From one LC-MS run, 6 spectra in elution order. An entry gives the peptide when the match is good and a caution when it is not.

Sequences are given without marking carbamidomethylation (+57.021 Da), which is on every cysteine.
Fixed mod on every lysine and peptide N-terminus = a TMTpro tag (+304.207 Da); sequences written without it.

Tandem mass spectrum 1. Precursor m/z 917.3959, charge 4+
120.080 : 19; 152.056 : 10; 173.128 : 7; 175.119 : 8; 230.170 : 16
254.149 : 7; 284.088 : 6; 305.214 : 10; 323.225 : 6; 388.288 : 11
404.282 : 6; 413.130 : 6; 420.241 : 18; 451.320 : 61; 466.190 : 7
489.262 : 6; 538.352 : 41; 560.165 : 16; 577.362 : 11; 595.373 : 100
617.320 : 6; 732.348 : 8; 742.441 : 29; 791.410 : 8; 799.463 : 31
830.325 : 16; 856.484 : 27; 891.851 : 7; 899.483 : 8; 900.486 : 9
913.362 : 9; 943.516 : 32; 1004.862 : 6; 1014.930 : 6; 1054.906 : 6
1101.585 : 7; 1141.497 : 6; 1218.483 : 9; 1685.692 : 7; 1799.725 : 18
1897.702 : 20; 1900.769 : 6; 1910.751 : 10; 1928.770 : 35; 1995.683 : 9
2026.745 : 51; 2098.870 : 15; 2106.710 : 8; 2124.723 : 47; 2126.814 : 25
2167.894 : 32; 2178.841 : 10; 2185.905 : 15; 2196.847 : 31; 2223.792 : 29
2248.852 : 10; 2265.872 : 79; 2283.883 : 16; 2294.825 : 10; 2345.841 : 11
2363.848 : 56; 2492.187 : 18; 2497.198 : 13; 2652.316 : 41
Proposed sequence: DS[Phospho]QDTSAEQS[Phospho]DHDDEVASLASASGGFGSK
Estimated probability: 0.85
Alternative assignments: DS[Phospho]QDTS[Phospho]AEQSDHDDEVASLASASGGFGSK, 0.10
Intensity explained: 59%
Backbone bonds with an ion: 15 of 28
Peak identities, assuming the first:
120.080 : 19 [Imm-F]; 152.056 : 10 [unassigned]; 173.128 : 7 [unassigned]; 175.119 : 8 [unassigned]; 230.170 : 16 [unassigned]
254.149 : 7 [unassigned]; 284.088 : 6 [unassigned]; 305.214 : 10 [whole tag]; 323.225 : 6 [unassigned]; 388.288 : 11 [unassigned]
404.282 : 6 [unassigned]; 413.130 : 6 [unassigned]; 420.241 : 18 [b1]; 451.320 : 61 [y1]; 466.190 : 7 [unassigned]
489.262 : 6 [b2-H3PO4]; 538.352 : 41 [y2]; 560.165 : 16 [unassigned]; 577.362 : 11 [y3-H2O]; 595.373 : 100 [y3]
617.320 : 6 [b3-H3PO4]; 732.348 : 8 [b4-H3PO4]; 742.441 : 29 [y4]; 791.410 : 8 [unassigned]; 799.463 : 31 [y5]
830.325 : 16 [b4]; 856.484 : 27 [y6]; 891.851 : 7 [b13-H3PO4(2+)]; 899.483 : 8 [unassigned]; 900.486 : 9 [unassigned]
913.362 : 9 [b5-H2O]; 943.516 : 32 [y7]; 1004.862 : 6 [unassigned]; 1014.930 : 6 [unassigned]; 1054.906 : 6 [unassigned]
1101.585 : 7 [y9]; 1141.497 : 6 [unassigned]; 1218.483 : 9 [b8]; 1685.692 : 7 [unassigned]; 1799.725 : 18 [unassigned]
1897.702 : 20 [b14-H3PO4]; 1900.769 : 6 [unassigned]; 1910.751 : 10 [unassigned]; 1928.770 : 35 [unassigned]; 1995.683 : 9 [b14]
2026.745 : 51 [b15-H3PO4]; 2098.870 : 15 [unassigned]; 2106.710 : 8 [b15-H2O]; 2124.723 : 47 [b15]; 2126.814 : 25 [unassigned]
2167.894 : 32 [unassigned]; 2178.841 : 10 [unassigned]; 2185.905 : 15 [unassigned]; 2196.847 : 31 [b17-H3PO4]; 2223.792 : 29 [b16]
2248.852 : 10 [unassigned]; 2265.872 : 79 [unassigned]; 2283.883 : 16 [b18-H3PO4]; 2294.825 : 10 [b17]; 2345.841 : 11 [unassigned]
2363.848 : 56 [b18-H2O]; 2492.187 : 18 [unassigned]; 2497.198 : 13 [unassigned]; 2652.316 : 41 [unassigned]

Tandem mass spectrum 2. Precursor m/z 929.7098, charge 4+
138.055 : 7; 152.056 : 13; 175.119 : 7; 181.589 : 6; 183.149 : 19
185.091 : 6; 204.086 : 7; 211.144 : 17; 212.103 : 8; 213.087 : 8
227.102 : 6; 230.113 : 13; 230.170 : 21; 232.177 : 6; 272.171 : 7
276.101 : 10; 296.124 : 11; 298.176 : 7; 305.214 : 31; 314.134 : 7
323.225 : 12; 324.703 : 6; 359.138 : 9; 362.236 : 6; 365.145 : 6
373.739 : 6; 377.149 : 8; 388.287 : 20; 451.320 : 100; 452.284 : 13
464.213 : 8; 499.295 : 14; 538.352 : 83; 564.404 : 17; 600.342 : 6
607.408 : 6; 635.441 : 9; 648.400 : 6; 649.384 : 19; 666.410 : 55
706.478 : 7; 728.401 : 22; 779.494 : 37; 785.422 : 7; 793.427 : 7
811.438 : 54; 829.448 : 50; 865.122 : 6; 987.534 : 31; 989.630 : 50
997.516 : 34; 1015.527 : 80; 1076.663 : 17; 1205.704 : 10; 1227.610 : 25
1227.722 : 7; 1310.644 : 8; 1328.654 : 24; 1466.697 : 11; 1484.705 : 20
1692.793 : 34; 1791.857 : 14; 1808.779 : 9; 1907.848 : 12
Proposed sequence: GHTQTWPDTSS[Phospho]PEVM[Oxidation]QTQVESPLLQSK
Estimated probability: 0.75
Alternative assignments: GHTQTWPDTS[Phospho]SPEVM[Oxidation]QTQVESPLLQSK, 0.20
Peak identities, assuming the first:
138.055 : 7 [unassigned]; 152.056 : 13 [unassigned]; 175.119 : 7 [unassigned]; 181.589 : 6 [unassigned]; 183.149 : 19 [internal PL-CO]
185.091 : 6 [internal SP]; 204.086 : 7 [unassigned]; 211.144 : 17 [internal PL]; 212.103 : 8 [internal TQ-H2O]; 213.087 : 8 [internal PD]
227.102 : 6 [internal PE]; 230.113 : 13 [internal TQ]; 230.170 : 21 [unassigned]; 232.177 : 6 [unassigned]; 272.171 : 7 [unassigned]
276.101 : 10 [internal M[Oxidation]Q]; 296.124 : 11 [internal PDT-H2O]; 298.176 : 7 [internal SPL]; 305.214 : 31 [whole tag]; 314.134 : 7 [internal PDT]
323.225 : 12 [unassigned]; 324.703 : 6 [y3-H2O(2+)]; 359.138 : 9 [internal M[Oxidation]QT-H2O]; 362.236 : 6 [b1]; 365.145 : 6 [unassigned]
373.739 : 6 [unassigned]; 377.149 : 8 [internal M[Oxidation]QT]; 388.287 : 20 [unassigned]; 451.320 : 100 [y1]; 452.284 : 13 [internal PLLQ]
464.213 : 8 [unassigned]; 499.295 : 14 [b2]; 538.352 : 83 [y2]; 564.404 : 17 [unassigned]; 600.342 : 6 [b3]
607.408 : 6 [unassigned]; 635.441 : 9 [unassigned]; 648.400 : 6 [y3-H2O]; 649.384 : 19 [y3-NH3]; 666.410 : 55 [y3]
706.478 : 7 [unassigned]; 728.401 : 22 [b4]; 779.494 : 37 [y4]; 785.422 : 7 [unassigned]; 793.427 : 7 [unassigned]
811.438 : 54 [b5-H2O]; 829.448 : 50 [b5]; 865.122 : 6 [unassigned]; 987.534 : 31 [a6]; 989.630 : 50 [y6]
997.516 : 34 [b6-H2O]; 1015.527 : 80 [b6]; 1076.663 : 17 [y7]; 1205.704 : 10 [y8]; 1227.610 : 25 [b8]
1227.722 : 7 [unassigned]; 1310.644 : 8 [b9-H2O]; 1328.654 : 24 [b9]; 1466.697 : 11 [unassigned]; 1484.705 : 20 [b11-H3PO4]
1692.793 : 34 [unassigned]; 1791.857 : 14 [unassigned]; 1808.779 : 9 [b13]; 1907.848 : 12 [b14]

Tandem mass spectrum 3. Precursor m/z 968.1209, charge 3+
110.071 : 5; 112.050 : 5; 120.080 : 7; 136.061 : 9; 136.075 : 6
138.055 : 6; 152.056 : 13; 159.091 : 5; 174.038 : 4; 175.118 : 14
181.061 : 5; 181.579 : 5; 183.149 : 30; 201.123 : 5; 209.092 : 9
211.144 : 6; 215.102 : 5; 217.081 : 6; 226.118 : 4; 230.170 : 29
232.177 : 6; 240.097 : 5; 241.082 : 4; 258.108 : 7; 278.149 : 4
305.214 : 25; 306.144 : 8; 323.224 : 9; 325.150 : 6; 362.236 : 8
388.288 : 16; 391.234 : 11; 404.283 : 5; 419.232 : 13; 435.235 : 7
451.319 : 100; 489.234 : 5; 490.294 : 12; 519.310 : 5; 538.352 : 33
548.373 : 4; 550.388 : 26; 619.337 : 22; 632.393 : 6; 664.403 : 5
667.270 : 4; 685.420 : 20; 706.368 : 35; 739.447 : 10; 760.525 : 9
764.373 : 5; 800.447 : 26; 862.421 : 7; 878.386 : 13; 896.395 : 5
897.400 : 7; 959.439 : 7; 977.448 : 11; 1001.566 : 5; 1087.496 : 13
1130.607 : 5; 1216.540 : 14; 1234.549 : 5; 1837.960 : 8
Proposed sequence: GQESS[Phospho]SDQEQVDVESIDFSK
Estimated probability: 0.50
Alternative assignments: GQESSS[Phospho]DQEQVDVESIDFSK, 0.45
Peak identities, assuming the first:
110.071 : 5 [unassigned]; 112.050 : 5 [unassigned]; 120.080 : 7 [Imm-F]; 136.061 : 9 [unassigned]; 136.075 : 6 [unassigned]
138.055 : 6 [unassigned]; 152.056 : 13 [unassigned]; 159.091 : 5 [unassigned]; 174.038 : 4 [unassigned]; 175.118 : 14 [unassigned]
181.061 : 5 [unassigned]; 181.579 : 5 [unassigned]; 183.149 : 30 [unassigned]; 201.123 : 5 [unassigned]; 209.092 : 9 [unassigned]
211.144 : 6 [unassigned]; 215.102 : 5 [unassigned]; 217.081 : 6 [unassigned]; 226.118 : 4 [unassigned]; 230.170 : 29 [unassigned]
232.177 : 6 [unassigned]; 240.097 : 5 [unassigned]; 241.082 : 4 [unassigned]; 258.108 : 7 [unassigned]; 278.149 : 4 [unassigned]
305.214 : 25 [whole tag]; 306.144 : 8 [unassigned]; 323.224 : 9 [unassigned]; 325.150 : 6 [unassigned]; 362.236 : 8 [b1]
388.288 : 16 [unassigned]; 391.234 : 11 [unassigned]; 404.283 : 5 [unassigned]; 419.232 : 13 [unassigned]; 435.235 : 7 [unassigned]
451.319 : 100 [y1]; 489.234 : 5 [unassigned]; 490.294 : 12 [b2]; 519.310 : 5 [unassigned]; 538.352 : 33 [y2]
548.373 : 4 [unassigned]; 550.388 : 26 [unassigned]; 619.337 : 22 [b3]; 632.393 : 6 [unassigned]; 664.403 : 5 [unassigned]
667.270 : 4 [unassigned]; 685.420 : 20 [y3]; 706.368 : 35 [b4]; 739.447 : 10 [unassigned]; 760.525 : 9 [unassigned]
764.373 : 5 [unassigned]; 800.447 : 26 [y4]; 862.421 : 7 [b6-H3PO4]; 878.386 : 13 [unassigned]; 896.395 : 5 [unassigned]
897.400 : 7 [unassigned]; 959.439 : 7 [unassigned]; 977.448 : 11 [b7-H3PO4]; 1001.566 : 5 [unassigned]; 1087.496 : 13 [unassigned]
1130.607 : 5 [unassigned]; 1216.540 : 14 [unassigned]; 1234.549 : 5 [b9-H3PO4]; 1837.960 : 8 [unassigned]

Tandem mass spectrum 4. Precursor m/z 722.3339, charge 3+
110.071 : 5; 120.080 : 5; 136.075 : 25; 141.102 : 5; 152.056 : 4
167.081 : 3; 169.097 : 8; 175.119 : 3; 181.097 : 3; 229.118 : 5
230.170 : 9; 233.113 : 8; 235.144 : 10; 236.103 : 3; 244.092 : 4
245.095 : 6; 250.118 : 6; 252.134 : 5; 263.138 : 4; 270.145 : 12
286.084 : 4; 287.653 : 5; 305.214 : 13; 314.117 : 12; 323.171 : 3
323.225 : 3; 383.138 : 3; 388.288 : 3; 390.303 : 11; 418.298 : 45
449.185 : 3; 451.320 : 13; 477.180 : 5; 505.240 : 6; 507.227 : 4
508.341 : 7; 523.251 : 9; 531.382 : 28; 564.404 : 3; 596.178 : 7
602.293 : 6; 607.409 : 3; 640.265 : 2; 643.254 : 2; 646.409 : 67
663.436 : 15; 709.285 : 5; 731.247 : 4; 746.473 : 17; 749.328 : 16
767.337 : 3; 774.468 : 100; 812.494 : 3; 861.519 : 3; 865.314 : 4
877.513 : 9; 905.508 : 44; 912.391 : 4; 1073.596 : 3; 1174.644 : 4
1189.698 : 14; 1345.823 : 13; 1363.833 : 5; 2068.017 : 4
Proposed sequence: ILDQMPATPSS[Phospho]PM[Oxidation]YVD
Estimated probability: 0.90
Alternative assignments: ILDQMPATPS[Phospho]SPM[Oxidation]YVD, 0.05
Intensity explained: 68%
Backbone bonds with an ion: 9 of 15
Peak identities, assuming the first:
110.071 : 5 [unassigned]; 120.080 : 5 [unassigned]; 136.075 : 25 [Imm-Y]; 141.102 : 5 [internal PA-CO]; 152.056 : 4 [unassigned]
167.081 : 3 [unassigned]; 169.097 : 8 [internal PA]; 175.119 : 3 [unassigned]; 181.097 : 3 [unassigned]; 229.118 : 5 [internal LD]
230.170 : 9 [unassigned]; 233.113 : 8 [y2]; 235.144 : 10 [internal YV-CO]; 236.103 : 3 [unassigned]; 244.092 : 4 [internal DQ]
245.095 : 6 [internal PM[Oxidation]]; 250.118 : 6 [unassigned]; 252.134 : 5 [internal PAT-H2O]; 263.138 : 4 [internal YV]; 270.145 : 12 [internal PAT]
286.084 : 4 [unassigned]; 287.653 : 5 [unassigned]; 305.214 : 13 [whole tag]; 314.117 : 12 [unassigned]; 323.171 : 3 [unassigned]
323.225 : 3 [unassigned]; 383.138 : 3 [unassigned]; 388.288 : 3 [unassigned]; 390.303 : 11 [a1]; 418.298 : 45 [b1]
449.185 : 3 [unassigned]; 451.320 : 13 [unassigned]; 477.180 : 5 [unassigned]; 505.240 : 6 [unassigned]; 507.227 : 4 [internal PM[Oxidation]YV]
508.341 : 7 [unassigned]; 523.251 : 9 [unassigned]; 531.382 : 28 [b2]; 564.404 : 3 [unassigned]; 596.178 : 7 [internal PSS[Phospho]PM[Oxidation]]
602.293 : 6 [unassigned]; 607.409 : 3 [unassigned]; 640.265 : 2 [y5]; 643.254 : 2 [unassigned]; 646.409 : 67 [b3]
663.436 : 15 [unassigned]; 709.285 : 5 [y6-H3PO4]; 731.247 : 4 [unassigned]; 746.473 : 17 [a4]; 749.328 : 16 [unassigned]
767.337 : 3 [unassigned]; 774.468 : 100 [b4]; 812.494 : 3 [unassigned]; 861.519 : 3 [unassigned]; 865.314 : 4 [unassigned]
877.513 : 9 [a5]; 905.508 : 44 [b5]; 912.391 : 4 [unassigned]; 1073.596 : 3 [b7]; 1174.644 : 4 [b8]
1189.698 : 14 [unassigned]; 1345.823 : 13 [unassigned]; 1363.833 : 5 [unassigned]; 2068.017 : 4 [unassigned]

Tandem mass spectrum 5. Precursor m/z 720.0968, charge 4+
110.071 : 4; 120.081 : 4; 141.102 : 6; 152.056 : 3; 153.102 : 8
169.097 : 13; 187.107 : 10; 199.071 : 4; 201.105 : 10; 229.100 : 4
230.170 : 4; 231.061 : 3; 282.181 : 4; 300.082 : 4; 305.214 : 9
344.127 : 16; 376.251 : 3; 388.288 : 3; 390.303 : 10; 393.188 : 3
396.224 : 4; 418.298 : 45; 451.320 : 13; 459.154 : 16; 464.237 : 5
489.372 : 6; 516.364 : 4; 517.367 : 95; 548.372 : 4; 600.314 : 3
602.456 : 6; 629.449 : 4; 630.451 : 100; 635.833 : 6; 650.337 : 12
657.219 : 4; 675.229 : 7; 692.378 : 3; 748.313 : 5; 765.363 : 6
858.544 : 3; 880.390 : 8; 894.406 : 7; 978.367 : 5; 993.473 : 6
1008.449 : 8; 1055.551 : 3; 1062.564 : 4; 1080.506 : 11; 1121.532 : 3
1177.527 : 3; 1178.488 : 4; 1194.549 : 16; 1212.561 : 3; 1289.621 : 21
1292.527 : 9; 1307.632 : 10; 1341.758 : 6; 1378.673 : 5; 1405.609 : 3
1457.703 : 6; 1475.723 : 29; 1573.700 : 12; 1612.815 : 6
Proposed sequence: LVLPMDDSEPALNSLDDTRHS[Phospho]PA
Estimated probability: 0.95
Intensity explained: 76%
Backbone bonds with an ion: 11 of 22
Peak identities:
110.071 : 4 [Imm-H]; 120.081 : 4 [unassigned]; 141.102 : 6 [unassigned]; 152.056 : 3 [unassigned]; 153.102 : 8 [unassigned]
169.097 : 13 [y2-H2O]; 187.107 : 10 [y2]; 199.071 : 4 [unassigned]; 201.105 : 10 [internal PM-CO]; 229.100 : 4 [internal PM]
230.170 : 4 [unassigned]; 231.061 : 3 [internal DD]; 282.181 : 4 [internal PAL]; 300.082 : 4 [unassigned]; 305.214 : 9 [whole tag]
344.127 : 16 [internal PMD]; 376.251 : 3 [unassigned]; 388.288 : 3 [unassigned]; 390.303 : 10 [a1]; 393.188 : 3 [y4-H3PO4]
396.224 : 4 [internal PALN]; 418.298 : 45 [b1]; 451.320 : 13 [unassigned]; 459.154 : 16 [internal PMDD]; 464.237 : 5 [unassigned]
489.372 : 6 [a2]; 516.364 : 4 [unassigned]; 517.367 : 95 [b2]; 548.372 : 4 [unassigned]; 600.314 : 3 [unassigned]
602.456 : 6 [a3]; 629.449 : 4 [unassigned]; 630.451 : 100 [b3]; 635.833 : 6 [unassigned]; 650.337 : 12 [y6-H3PO4]
657.219 : 4 [unassigned]; 675.229 : 7 [internal PMDDSE]; 692.378 : 3 [unassigned]; 748.313 : 5 [y6]; 765.363 : 6 [y7-H3PO4]
858.544 : 3 [b5]; 880.390 : 8 [y8-H3PO4]; 894.406 : 7 [unassigned]; 978.367 : 5 [y8]; 993.473 : 6 [y9-H3PO4]
1008.449 : 8 [unassigned]; 1055.551 : 3 [unassigned]; 1062.564 : 4 [unassigned]; 1080.506 : 11 [y10-H3PO4]; 1121.532 : 3 [unassigned]
1177.527 : 3 [unassigned]; 1178.488 : 4 [y10]; 1194.549 : 16 [y11-H3PO4]; 1212.561 : 3 [unassigned]; 1289.621 : 21 [unassigned]
1292.527 : 9 [y11]; 1307.632 : 10 [y12-H3PO4]; 1341.758 : 6 [unassigned]; 1378.673 : 5 [y13-H3PO4]; 1405.609 : 3 [y12]
1457.703 : 6 [unassigned]; 1475.723 : 29 [y14-H3PO4]; 1573.700 : 12 [y14]; 1612.815 : 6 [unassigned]

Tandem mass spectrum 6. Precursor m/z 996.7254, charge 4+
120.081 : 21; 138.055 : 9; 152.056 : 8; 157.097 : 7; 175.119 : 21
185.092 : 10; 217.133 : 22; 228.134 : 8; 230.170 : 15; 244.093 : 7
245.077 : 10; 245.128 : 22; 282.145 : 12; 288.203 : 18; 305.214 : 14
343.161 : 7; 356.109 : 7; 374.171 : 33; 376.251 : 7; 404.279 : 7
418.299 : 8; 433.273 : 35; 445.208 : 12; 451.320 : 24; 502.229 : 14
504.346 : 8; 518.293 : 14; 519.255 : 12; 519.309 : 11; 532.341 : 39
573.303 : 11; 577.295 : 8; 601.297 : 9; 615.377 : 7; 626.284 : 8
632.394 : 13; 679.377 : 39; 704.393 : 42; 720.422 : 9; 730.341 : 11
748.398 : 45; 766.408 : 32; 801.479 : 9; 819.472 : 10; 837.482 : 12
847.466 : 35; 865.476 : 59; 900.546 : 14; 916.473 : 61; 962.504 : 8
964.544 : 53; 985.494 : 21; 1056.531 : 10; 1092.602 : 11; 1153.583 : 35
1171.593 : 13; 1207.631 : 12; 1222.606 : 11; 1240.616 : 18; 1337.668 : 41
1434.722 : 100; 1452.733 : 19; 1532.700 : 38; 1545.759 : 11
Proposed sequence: QVM[Oxidation]SVVQDEESGLPFEAGVEPPSPAS[Phospho]PDSVTELR
Estimated probability: 0.99
Intensity explained: 82%
Backbone bonds with an ion: 15 of 33
Peak identities:
120.081 : 21 [Imm-F]; 138.055 : 9 [unassigned]; 152.056 : 8 [unassigned]; 157.097 : 7 [internal GV]; 175.119 : 21 [y1]
185.092 : 10 [internal PS]; 217.133 : 22 [internal PF-CO]; 228.134 : 8 [internal VQ]; 230.170 : 15 [unassigned]; 244.093 : 7 [internal QD]
245.077 : 10 [internal DE]; 245.128 : 22 [internal PF]; 282.145 : 12 [internal PPS]; 288.203 : 18 [y2]; 305.214 : 14 [whole tag]
343.161 : 7 [internal VQD]; 356.109 : 7 [unassigned]; 374.171 : 33 [internal PFE]; 376.251 : 7 [unassigned]; 404.279 : 7 [unassigned]
418.299 : 8 [unassigned]; 433.273 : 35 [b1]; 445.208 : 12 [internal PFEA]; 451.320 : 24 [unassigned]; 502.229 : 14 [internal PFEAG]
504.346 : 8 [a2]; 518.293 : 14 [y4]; 519.255 : 12 [unassigned]; 519.309 : 11 [unassigned]; 532.341 : 39 [b2]
573.303 : 11 [unassigned]; 577.295 : 8 [y11-H3PO4(2+)]; 601.297 : 9 [internal PFEAGV]; 615.377 : 7 [b3-CH4SO]; 626.284 : 8 [y11(2+)]
632.394 : 13 [unassigned]; 679.377 : 39 [b3]; 704.393 : 42 [y6]; 720.422 : 9 [unassigned]; 730.341 : 11 [unassigned]
748.398 : 45 [b4-H2O]; 766.408 : 32 [b4]; 801.479 : 9 [b5-CH4SO]; 819.472 : 10 [unassigned]; 837.482 : 12 [a5]
847.466 : 35 [b5-H2O]; 865.476 : 59 [b5]; 900.546 : 14 [b6-CH4SO]; 916.473 : 61 [y8]; 962.504 : 8 [unassigned]
964.544 : 53 [b6]; 985.494 : 21 [y9-H3PO4]; 1056.531 : 10 [y10-H3PO4]; 1092.602 : 11 [b7]; 1153.583 : 35 [y11-H3PO4]
1171.593 : 13 [unassigned]; 1207.631 : 12 [b8]; 1222.606 : 11 [unassigned]; 1240.616 : 18 [y12-H3PO4]; 1337.668 : 41 [y13-H3PO4]
1434.722 : 100 [y14-H3PO4]; 1452.733 : 19 [unassigned]; 1532.700 : 38 [y14]; 1545.759 : 11 [unassigned]

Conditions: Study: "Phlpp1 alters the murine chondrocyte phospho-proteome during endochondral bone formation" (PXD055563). Sample: Mus musculus. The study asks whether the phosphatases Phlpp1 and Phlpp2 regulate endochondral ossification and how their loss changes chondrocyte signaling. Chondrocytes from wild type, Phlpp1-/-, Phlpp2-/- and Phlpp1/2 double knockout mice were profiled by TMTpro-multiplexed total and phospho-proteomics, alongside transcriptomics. Sample conditions: material: chondrocytes; extract: phosphopeptide enriched (Fe-NTA); fraction: 09. Peptides were produced with trypsin as the protease. Instrument | Orbitrap Fusion Lumos.